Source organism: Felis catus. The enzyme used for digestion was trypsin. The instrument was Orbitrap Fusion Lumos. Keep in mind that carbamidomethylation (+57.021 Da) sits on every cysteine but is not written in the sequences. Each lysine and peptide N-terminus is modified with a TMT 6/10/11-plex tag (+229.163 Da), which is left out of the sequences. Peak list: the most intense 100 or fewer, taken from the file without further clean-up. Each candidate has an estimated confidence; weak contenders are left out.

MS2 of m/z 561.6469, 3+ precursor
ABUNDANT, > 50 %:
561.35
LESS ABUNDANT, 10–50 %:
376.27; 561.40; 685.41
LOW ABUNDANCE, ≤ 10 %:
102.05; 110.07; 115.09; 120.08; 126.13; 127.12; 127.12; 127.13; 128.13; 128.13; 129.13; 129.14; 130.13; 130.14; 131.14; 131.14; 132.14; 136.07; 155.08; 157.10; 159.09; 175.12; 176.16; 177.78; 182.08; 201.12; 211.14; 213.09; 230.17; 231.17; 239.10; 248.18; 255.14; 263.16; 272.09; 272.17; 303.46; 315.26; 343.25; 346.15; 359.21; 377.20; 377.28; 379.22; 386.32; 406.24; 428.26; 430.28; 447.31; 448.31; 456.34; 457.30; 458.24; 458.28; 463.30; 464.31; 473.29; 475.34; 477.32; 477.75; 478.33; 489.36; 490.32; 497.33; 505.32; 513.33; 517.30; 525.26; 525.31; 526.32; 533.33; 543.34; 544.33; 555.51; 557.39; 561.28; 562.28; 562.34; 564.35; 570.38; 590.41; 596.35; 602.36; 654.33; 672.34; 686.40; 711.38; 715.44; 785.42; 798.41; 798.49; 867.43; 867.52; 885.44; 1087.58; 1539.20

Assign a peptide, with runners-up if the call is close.
ILNDLSSDAPGVPR [99%]

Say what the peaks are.
* 175.12 = y(1)
* 272.17 = y(2)
* 428.26 = y(4)
* 525.31 = y(5)
* 263.16 = y(5)++
* 596.35 = y(6)
* 711.38 = y(7)
* 798.41 = y(8)
* 885.44 = y(9)
* 343.25 = b(1)
* 456.34 = b(2)
* 570.38 = b(3)
* 685.41 = b(4)
* 798.49 = b(5)
* 1087.58 = b(8)
* 255.14 = y(2)-NH3
* 867.43 = y(9)-H2O
* 867.52 = b(6)-H2O
* 315.26 = a(1)
* 230.17 = tag ion
* 126.13 = tag reporter
* 127.12 = tag reporter
* 127.12 = tag reporter
* 127.13 = tag reporter
* 128.13 = tag reporter
* 128.13 = tag reporter
* 129.13 = tag reporter
* 129.14 = tag reporter
* 130.13 = tag reporter
* 130.14 = tag reporter
* 131.14 = tag reporter
* 131.14 = tag reporter
* 132.14 = tag reporter isotope
* 231.17 = tag ion isotope
* 526.32 = y(5) isotope
* 686.40 = b(4) isotope

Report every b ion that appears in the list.
b1, b2, b3, b4, b5 and b8.

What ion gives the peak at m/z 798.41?
The peak at m/z 798.41 belongs to y(8), i.e. the last 8 residues (SDAPGVPR), charge 1+.

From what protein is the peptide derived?
cAMP responsive element binding protein 1 (CREB1, A0ABI7YXJ8), residues 137 to 150.

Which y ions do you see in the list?
y1, y2, y4, y5, y6, y7, y8 and y9.